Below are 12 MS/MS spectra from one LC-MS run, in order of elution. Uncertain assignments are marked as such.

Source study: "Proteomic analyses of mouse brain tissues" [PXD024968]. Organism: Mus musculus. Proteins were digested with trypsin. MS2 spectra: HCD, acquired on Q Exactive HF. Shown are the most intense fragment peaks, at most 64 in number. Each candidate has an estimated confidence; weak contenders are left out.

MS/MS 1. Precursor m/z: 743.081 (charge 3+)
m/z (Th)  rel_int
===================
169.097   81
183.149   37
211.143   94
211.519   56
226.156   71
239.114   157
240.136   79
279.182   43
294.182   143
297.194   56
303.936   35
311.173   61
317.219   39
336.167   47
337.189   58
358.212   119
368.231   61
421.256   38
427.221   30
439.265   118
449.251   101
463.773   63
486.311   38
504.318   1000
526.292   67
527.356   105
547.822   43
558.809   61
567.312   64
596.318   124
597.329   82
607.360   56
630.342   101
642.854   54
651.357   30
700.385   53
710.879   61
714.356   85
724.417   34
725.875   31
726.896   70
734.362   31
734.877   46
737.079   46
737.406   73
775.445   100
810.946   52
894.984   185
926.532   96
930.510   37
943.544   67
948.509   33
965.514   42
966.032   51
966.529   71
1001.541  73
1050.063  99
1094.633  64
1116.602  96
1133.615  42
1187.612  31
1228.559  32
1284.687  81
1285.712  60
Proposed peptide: unknown

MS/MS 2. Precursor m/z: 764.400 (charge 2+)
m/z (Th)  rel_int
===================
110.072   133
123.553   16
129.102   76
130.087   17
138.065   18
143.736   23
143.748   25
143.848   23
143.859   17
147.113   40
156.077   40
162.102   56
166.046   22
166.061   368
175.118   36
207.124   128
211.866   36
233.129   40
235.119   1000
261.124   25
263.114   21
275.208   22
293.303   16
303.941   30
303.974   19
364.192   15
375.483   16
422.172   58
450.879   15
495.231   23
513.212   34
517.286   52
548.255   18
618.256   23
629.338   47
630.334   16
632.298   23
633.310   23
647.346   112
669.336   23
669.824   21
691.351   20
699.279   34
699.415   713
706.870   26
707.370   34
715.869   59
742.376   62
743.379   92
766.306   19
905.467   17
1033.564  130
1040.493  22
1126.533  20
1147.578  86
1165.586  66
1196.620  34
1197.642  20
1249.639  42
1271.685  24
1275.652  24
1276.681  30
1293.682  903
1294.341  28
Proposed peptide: PHPYPALTPEQKK + a sodium ion in place of a proton (+21.982 Da) (site open)
Reliability: very likely, 90%
Next best: none in contention
From protein: Fructose-bisphosphate aldolase A (Aldoa, P05064)
Peak assignments: 110.072 immonium H; 129.102 y1-H2O+; 130.087 y1-NH3+; 147.113 y1+; 207.124 a2+; 233.129 int(PY-CO); 235.119 b2+; 261.124 int(PY); 275.208 y2+; 495.231 b4+; 517.286 y9++; 647.346 y11++; 691.351 b12++; 706.870 y12-H2O++; 707.370 y12-H2O++ 13C; 715.869 y12++; 1033.564 y9+; 1196.620 y10+; 1293.682 y11+

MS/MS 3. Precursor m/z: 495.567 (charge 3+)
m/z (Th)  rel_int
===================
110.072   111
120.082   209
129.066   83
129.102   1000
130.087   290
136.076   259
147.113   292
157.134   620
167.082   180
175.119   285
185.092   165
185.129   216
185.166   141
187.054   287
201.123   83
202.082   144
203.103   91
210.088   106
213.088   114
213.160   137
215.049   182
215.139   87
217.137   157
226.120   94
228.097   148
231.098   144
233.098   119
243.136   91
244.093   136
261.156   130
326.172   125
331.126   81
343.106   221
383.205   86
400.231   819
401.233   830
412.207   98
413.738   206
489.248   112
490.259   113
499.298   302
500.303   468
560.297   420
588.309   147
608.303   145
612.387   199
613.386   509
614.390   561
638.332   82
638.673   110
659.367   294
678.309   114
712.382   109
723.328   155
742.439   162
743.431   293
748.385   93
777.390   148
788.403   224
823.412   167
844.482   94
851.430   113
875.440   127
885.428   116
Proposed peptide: C[+57.0215]AQ[-17.0265]YKKDGADFAK
Reliability: long shot, 35%
Next best: none of these (likely, 65%)
Peak assignments: 120.082 immonium F; 129.102 y1-H2O+; 130.087 y1-NH3+; 136.076 immonium Y; 147.113 y1+; 201.123 y2-NH3+; 343.106 b3+; 490.259 y9++; 608.303 y6+; 723.328 y7+; 851.430 y8+

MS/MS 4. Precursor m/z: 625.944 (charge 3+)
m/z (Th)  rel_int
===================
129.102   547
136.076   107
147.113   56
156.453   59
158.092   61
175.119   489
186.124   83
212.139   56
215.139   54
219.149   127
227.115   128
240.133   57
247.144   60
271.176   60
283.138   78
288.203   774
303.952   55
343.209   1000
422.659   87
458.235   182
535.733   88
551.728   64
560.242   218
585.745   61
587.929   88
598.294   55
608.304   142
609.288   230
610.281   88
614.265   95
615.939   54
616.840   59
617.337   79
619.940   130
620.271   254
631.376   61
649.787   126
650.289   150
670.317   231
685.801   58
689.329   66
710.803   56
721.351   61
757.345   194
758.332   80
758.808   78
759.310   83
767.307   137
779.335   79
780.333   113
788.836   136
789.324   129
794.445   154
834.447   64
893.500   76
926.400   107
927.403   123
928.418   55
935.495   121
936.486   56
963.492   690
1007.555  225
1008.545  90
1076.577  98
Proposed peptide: NGKYDLDFKSPDDPAR and a calcium ion in place of two protons (+37.947 Da), position not fixed by the fragments
Reliability: very likely, 90%
Next best: none in contention
From protein: Beta-enolase (Eno3, P21550)
Peak assignments: 136.076 immonium Y; 158.092 y1-NH3+; 175.119 y1+; 283.138 b3-NH3+; 343.209 y3+; 422.659 b7++; 458.235 y4+; 551.728 b9-NH3++; 560.242 b9++; 587.929 y15+++; 619.940 precursor-H2O+++; 620.271 precursor-NH3+++; 649.787 y11++; 650.289 y11++ 13C; 670.317 y6+; 757.345 y7+; 767.307 b13++; 788.836 y13++

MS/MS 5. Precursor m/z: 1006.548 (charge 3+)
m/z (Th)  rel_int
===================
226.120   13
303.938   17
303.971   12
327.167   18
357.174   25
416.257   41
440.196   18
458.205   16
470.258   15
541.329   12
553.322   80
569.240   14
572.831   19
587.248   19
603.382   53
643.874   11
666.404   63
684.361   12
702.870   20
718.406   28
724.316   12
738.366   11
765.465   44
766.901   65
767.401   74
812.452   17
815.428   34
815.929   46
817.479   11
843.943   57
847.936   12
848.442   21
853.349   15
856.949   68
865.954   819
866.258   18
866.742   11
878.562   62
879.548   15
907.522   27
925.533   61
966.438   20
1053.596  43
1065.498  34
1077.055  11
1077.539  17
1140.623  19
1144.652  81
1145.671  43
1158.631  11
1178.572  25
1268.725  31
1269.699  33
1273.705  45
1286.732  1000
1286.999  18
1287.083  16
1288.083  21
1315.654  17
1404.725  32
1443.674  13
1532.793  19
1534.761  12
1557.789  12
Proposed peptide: none found

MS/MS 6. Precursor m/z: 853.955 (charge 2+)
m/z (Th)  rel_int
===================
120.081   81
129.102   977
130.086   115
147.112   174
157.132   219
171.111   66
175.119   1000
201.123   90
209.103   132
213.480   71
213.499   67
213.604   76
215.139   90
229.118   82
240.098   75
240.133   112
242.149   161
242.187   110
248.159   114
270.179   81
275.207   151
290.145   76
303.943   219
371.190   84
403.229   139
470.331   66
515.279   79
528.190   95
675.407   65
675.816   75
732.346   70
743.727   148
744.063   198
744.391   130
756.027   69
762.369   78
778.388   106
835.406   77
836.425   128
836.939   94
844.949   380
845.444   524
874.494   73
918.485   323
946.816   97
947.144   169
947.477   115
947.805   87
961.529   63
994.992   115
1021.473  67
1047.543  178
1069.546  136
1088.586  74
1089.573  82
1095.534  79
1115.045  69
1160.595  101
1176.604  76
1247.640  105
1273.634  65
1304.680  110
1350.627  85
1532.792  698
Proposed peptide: IQLELNQVKSEIDR plus a sodium ion in place of a proton (+21.982 Da), site not determined
Reliability: long shot, 30%
Next best: none of these (likely, 70%)
Peak assignments: 175.119 y1+; 242.149 b2+; 290.145 y2+; 403.229 y3+; 844.949 precursor-H2O++; 845.444 precursor-NH3++; 1304.680 b11+; 1532.792 b13+

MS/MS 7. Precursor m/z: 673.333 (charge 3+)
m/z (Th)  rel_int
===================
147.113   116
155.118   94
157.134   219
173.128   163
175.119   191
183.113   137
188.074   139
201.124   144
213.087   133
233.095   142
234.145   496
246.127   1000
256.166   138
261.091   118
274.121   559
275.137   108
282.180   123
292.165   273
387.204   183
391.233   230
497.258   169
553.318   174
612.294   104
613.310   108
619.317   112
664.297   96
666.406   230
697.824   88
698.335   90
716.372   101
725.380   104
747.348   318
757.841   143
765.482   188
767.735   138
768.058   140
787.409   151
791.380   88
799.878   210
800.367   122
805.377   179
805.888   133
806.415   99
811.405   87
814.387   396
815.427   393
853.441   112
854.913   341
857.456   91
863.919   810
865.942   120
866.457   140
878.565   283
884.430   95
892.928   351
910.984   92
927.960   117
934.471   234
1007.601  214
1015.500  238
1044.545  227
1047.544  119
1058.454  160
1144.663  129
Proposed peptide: unidentified

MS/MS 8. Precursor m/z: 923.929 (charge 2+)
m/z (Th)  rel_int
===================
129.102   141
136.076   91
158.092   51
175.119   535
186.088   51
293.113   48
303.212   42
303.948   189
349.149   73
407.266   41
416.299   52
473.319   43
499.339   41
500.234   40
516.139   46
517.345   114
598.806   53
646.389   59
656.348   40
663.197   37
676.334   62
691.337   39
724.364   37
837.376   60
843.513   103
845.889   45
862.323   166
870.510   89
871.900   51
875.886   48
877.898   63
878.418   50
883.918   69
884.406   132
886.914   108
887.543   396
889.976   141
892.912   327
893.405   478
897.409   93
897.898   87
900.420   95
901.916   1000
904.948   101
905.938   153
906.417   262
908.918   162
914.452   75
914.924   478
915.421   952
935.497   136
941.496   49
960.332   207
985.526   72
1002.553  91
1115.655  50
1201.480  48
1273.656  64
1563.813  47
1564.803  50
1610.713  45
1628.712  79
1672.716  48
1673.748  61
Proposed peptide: NAYEESLDQLETLKR plus a calcium ion in place of two protons (+37.947 Da), site not determined
Reliability: very likely, 90%
Next best: none in contention
Peak assignments: 136.076 immonium Y; 158.092 a2+; 175.119 y1+; 186.088 b2+; 303.212 y2+; 349.149 b3+; 416.299 y3+; 499.339 y4-H2O+; 516.139 b4+; 517.345 y4+; 646.389 y5+; 870.510 y7-NH3+; 887.543 y7+; 914.924 precursor-H2O++; 915.421 precursor-NH3++; 960.332 b8+; 985.526 y8-NH3+; 1002.553 y8+; 1115.655 y9+; 1201.480 b10+; 1672.716 b14+

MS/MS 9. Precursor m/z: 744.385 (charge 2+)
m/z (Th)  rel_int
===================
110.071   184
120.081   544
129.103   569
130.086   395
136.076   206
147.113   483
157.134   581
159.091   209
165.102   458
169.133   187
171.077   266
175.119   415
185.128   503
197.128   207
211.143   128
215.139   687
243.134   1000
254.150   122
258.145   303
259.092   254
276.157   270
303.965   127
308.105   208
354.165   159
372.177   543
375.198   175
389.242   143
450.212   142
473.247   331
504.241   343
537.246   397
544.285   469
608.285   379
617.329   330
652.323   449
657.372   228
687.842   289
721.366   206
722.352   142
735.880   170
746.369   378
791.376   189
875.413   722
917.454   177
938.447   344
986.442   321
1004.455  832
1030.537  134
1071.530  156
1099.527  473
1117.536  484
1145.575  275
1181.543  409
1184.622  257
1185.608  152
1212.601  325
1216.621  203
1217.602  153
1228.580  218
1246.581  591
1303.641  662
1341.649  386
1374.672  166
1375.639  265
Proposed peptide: no reliable match

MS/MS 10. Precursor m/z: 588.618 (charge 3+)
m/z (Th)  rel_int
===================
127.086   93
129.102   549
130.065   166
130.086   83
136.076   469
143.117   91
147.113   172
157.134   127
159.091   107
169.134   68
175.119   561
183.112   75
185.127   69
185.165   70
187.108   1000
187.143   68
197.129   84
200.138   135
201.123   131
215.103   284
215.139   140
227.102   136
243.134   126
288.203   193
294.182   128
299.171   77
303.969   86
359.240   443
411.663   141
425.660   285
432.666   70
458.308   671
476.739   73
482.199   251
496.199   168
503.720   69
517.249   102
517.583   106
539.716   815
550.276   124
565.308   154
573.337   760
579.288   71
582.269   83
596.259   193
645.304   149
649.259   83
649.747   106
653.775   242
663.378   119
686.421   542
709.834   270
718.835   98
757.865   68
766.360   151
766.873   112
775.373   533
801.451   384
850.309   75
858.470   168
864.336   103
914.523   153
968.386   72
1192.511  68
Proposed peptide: DVLEEPEIDLDVALR and a calcium ion in place of two protons (+37.947 Da), position not fixed by the fragments
Reliability: very likely, 90%
Next best: none in contention
From protein: Titin (Ttn, A2ASS6)
Peak assignments: 157.134 int(AL-CO); 175.119 y1+; 185.127 int(AL); 187.108 a2+; 215.103 b2+; 215.139 int(LE-CO); 227.102 int(PE); 243.134 int(LE); 288.203 y2+; 359.240 y3+; 458.308 y4+; 517.249 y13+++; 517.583 y13+++ 13C; 550.276 y14+++; 573.337 y5+; 645.304 y11-H2O++; 686.421 y6+; 709.834 y12-H2O++; 718.835 y12++; 766.360 y13-H2O++; 775.373 y13++; 801.451 y7+; 850.309 b7+; 914.523 y8+

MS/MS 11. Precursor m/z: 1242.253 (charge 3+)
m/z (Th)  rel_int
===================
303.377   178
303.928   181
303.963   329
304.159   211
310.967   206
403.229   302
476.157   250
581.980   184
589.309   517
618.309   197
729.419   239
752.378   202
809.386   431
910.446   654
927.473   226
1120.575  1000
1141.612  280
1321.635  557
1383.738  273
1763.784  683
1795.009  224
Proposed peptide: LEPSDITKDAVTLTWC[+57.0215]EPDDDGGSPITGYWVER isolated at M+2
Reliability: very likely, 90%
Next best: none in contention
PTMs: carbamidomethylation on C16
Matched intensity: 69%
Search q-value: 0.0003
From protein: Titin (Ttn, A2ASS6)
Peak assignments: 304.159 y2+; 403.229 y3+; 476.157 int(WC[+57.0215]E); 589.309 y4+; 752.378 y5+; 809.386 y6+; 910.446 y7+; 1120.575 y9+; 1321.635 y12+; 1383.738 b13+; 1763.784 y16+

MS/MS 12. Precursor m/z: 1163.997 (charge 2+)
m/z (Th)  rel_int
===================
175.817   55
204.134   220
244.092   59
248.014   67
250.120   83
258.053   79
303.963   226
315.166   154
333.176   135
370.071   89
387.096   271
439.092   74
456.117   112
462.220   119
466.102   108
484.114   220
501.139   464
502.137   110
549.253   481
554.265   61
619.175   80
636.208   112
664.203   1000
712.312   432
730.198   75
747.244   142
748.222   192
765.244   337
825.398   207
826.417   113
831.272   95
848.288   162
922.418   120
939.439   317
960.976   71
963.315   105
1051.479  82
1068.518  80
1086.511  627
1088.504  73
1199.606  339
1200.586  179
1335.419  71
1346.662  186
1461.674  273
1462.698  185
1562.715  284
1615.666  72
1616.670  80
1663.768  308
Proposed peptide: C[+57.0215]N[-17.0265]ENYTTDFIFNLYSEEGK
Reliability: likely, 75%
Next best: none of these (long shot, 25%)
Peak assignments: 204.134 y2+; 244.092 int(EN); 258.053 b2+; 315.166 y3-H2O+; 333.176 y3+; 370.071 b3-NH3+; 387.096 b3+; 462.220 y4+; 484.114 b4-NH3+; 501.139 b4+; 549.253 y5+; 636.208 a5+; 664.203 b5+; 712.312 y6+; 747.244 b6-H2O+; 748.222 b6-NH3+; 765.244 b6+; 825.398 y7+; 848.288 b7-H2O+; 922.418 y8-NH3+; 939.439 y8+; 963.315 b8-H2O+; 1086.511 y9+; 1199.606 y10+; 1346.662 y11+; 1461.674 y12+; 1562.715 y13+; 1615.666 b13+; 1616.670 b13+ 13C; 1663.768 y14+